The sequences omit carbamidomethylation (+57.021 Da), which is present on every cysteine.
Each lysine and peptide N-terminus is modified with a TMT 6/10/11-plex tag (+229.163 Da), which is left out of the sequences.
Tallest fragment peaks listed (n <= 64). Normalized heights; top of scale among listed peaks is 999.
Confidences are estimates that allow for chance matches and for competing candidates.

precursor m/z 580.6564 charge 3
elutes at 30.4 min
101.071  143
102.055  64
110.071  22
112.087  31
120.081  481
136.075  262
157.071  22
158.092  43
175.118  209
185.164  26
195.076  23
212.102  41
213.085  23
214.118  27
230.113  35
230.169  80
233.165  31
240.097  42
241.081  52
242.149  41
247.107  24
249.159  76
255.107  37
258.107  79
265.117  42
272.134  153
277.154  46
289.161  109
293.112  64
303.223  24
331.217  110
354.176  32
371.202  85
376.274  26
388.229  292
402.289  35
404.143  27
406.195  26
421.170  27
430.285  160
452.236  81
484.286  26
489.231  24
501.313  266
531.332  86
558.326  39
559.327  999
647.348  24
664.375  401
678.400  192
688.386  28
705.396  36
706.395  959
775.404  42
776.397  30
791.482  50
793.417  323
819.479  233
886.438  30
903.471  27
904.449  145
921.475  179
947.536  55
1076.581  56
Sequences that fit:
  TVEFLQEYIVNR: 99%
Share of listed intensity explained: 93% | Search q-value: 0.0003 | Source protein: A-kinase anchoring protein 8 (AKAP8, A0A8V0XM32) | Residues: 480-491 | Taxon: Gallus gallus | Stretches of unproven order: none
Identified fragments:
b3: 559.327
b4: 706.395
immonium F: 120.081
y5: 664.375
y6: 793.417
y3: 388.229
y4: 501.313
immonium Y: 136.075
b5: 819.479
y1: 175.118
a4: 678.400
y7: 921.475
b2: 430.285
y2-NH3: 272.134
y7-NH3: 904.449
immonium Q: 101.071
b1: 331.217
y2: 289.161
a3: 531.332
y3-NH3: 371.202
y7-H2O(2+): 452.236
whole tag: 230.169
int. QE: 258.107
int. YI-CO: 249.159
immonium E: 102.055
int. EY: 293.112
b7: 1076.581
b6: 947.536
a5: 791.482
int. YI: 277.154
y1-NH3: 158.092
y6-H2O: 775.404
int. EY-CO: 265.117
int. QE-H2O: 240.097
int. LQ: 242.149
int. QE-CO: 230.113
a2: 402.289
immonium R-NH3: 112.087
y6-NH3: 776.397
b4-H2O: 688.386
int. QEY: 421.170
y7-H2O: 903.471
int. VN: 214.118
y4-NH3: 484.286
int. EYI: 406.195
y5-NH3: 647.348
a1: 303.223

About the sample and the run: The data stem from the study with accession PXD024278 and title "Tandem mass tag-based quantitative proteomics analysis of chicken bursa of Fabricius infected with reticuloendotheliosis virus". Source species: Gallus gallus. The sample: strain: specific-pathogen-free chicken; material: bursa of Fabricius; fraction: 5. The proteins were cleaved with trypsin. Instrument: Q Exactive Plus; fragmentation: HCD.